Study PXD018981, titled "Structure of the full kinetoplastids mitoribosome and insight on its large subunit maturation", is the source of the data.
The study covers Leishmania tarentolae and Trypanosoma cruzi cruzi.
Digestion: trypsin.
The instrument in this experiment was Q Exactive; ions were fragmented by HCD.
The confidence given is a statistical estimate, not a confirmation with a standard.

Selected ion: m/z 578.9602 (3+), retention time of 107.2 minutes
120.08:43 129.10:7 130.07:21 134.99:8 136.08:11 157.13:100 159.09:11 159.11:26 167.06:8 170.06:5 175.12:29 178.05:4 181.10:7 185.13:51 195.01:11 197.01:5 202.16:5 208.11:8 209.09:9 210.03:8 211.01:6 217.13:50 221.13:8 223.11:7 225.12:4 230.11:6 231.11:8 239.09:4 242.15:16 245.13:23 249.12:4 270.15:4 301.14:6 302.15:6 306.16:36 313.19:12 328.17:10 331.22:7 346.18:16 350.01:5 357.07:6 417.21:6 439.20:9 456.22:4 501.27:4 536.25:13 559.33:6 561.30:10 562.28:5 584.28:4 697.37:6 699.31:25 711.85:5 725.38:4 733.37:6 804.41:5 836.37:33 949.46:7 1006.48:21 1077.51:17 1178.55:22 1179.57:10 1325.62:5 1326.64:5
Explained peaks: y1 +R 175.12; y2 +M 306.16; y4 +TE 536.25; y5 +Y 699.31; y6 +H 836.37; y7 +L 949.46; y8 +G 1006.48; y9 +A 1077.51; y10 +T 1178.55; y12²⁺ +PF 711.85; b2 +AL 185.13; b3 +Q 313.19; a2 157.13; internal PF-CO 217.13; internal FT-CO 221.13; internal TAG 230.11; internal FT-H2O 231.11; internal LQ 242.15; internal PF 245.13; internal FT 249.12; internal PFT-H2O 328.17; internal PFT 346.18; internal PFTA 417.21; imm F 120.08; imm Y 136.08
Candidate peptides:
  ALQPFTAGLHYTEMR: secure
Mods: none
Molecular formula: C78H119N21O22S
Theoretical neutral mass: 1733.8559 Da
Observed mass: 1733.859 Da
Order taken from the database: A1-L2, P4-F5, T12-E13